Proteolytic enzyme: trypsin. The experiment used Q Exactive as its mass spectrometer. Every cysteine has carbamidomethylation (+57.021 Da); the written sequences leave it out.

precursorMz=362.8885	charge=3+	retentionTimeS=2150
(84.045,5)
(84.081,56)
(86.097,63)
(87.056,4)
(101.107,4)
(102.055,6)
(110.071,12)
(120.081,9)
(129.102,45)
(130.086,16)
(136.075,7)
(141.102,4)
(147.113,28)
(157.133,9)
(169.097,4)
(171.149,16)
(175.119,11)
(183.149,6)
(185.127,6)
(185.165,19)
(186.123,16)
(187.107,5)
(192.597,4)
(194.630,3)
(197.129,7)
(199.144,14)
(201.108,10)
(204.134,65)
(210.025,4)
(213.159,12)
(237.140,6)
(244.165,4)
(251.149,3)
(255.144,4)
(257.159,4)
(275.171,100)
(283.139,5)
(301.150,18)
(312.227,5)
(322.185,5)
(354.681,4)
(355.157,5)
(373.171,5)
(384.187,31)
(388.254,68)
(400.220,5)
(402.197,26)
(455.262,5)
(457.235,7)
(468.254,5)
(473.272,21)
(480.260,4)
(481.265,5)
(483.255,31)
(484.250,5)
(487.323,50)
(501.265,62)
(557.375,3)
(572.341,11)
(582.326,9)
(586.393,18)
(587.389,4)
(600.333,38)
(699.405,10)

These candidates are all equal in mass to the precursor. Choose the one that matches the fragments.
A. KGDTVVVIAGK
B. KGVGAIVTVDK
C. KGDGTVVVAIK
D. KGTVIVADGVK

Choice A (KGDTVVVIAGK). Matched b and y fragment ions: 14 for A, 2 for B, 3 for C and 2 for D.

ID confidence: 99%
Peak labels:
m/z 147.113: y1 +K
m/z 204.134: y2 +G
m/z 275.171: y3 +A
m/z 388.254: y4 +I
m/z 194.630: y4²⁺
m/z 487.323: y5 +V
m/z 244.165: y5²⁺
m/z 586.393: y6 +V
m/z 186.123: b2 +KG
m/z 301.150: b3 +D
m/z 402.197: b4 +T
m/z 501.265: b5 +V
m/z 600.333: b6 +V
m/z 699.405: b7 +V
m/z 129.102: y1-H2O
m/z 130.086: y1-NH3
m/z 187.107: y2-NH3
m/z 257.159: y3-H2O
m/z 169.097: b2-NH3
m/z 283.139: b3-H2O
m/z 384.187: b4-H2O
m/z 192.597: b4-H2O²⁺
m/z 483.255: b5-H2O
m/z 582.326: b6-H2O
m/z 101.107: a1
m/z 473.272: a5
m/z 572.341: a6
m/z 157.133: IA-CO internal
m/z 171.149: VV-CO internal
m/z 185.127: IA internal
m/z 185.165: VI-CO internal
m/z 199.144: VV internal
m/z 213.159: VI internal
m/z 312.227: VVI internal
m/z 373.171: GDTV internal
m/z 84.081: imm K-NH3
m/z 86.097: imm L/I